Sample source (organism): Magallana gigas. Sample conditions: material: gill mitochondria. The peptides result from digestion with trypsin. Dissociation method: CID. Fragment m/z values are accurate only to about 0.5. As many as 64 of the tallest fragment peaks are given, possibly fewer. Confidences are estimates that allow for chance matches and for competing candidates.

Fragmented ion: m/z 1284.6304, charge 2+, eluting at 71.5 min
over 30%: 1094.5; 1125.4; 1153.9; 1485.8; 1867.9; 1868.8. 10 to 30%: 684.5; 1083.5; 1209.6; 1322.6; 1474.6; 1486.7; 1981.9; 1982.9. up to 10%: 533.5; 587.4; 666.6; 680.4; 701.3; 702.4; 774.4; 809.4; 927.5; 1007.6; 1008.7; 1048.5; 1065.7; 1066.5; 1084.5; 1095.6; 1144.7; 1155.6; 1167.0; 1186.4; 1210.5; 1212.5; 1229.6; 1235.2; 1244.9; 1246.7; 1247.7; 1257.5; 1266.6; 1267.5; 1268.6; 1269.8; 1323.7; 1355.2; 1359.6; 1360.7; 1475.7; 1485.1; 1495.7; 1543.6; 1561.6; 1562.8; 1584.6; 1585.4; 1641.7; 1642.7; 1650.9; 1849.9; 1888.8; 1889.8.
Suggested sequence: VYGPGLNPEGVYLDSPTEFTVDAK
Confidence: confident
Mods: none; Formula: C117H174N26O39; Theoretical neutral mass: 2567.2431 Da; Mass error: +1.2 ppm; Intensity explained: 88%; Bonds covered: 15 of 23; Residues whose order the peaks leave open: P4-L6, P8-E9, P16-T17, T20-K24
Labelled peaks: 533.5: y_5; 587.4: b_6; 680.4: y_6; 684.5: b_7-17; 701.3: b_7; 702.4: b_7+i; 809.4: y_7; 927.5: b_9; 1007.6: y_9; 1008.7: y_9+i; 1066.5: b_11-17; 1083.5: b_11; 1084.5: b_11+i; 1094.5: y_10; 1095.6: y_10+i; 1125.4: y_21(2+); 1153.9: y_22(2+); 1209.6: y_11; 1210.5: y_11+i; 1229.6: b_12-17; 1235.2: y_23(2+); 1246.7: b_12; 1247.7: b_12+i; 1322.6: y_12; 1323.7: y_12+i; 1359.6: b_13; 1474.6: b_14; 1475.7: b_14+i; 1485.8: y_13; 1486.7: y_13+i; 1543.6: b_15-18; 1561.6: b_15; 1562.8: b_15+i; 1584.6: y_14; 1585.4: y_14+i; 1641.7: y_15 or b_16-17; 1849.9: y_17-18; 1867.9: y_17; 1868.8: y_17+i; 1888.8: b_18; 1889.8: b_18+i; 1981.9: y_18; 1982.9: y_18+i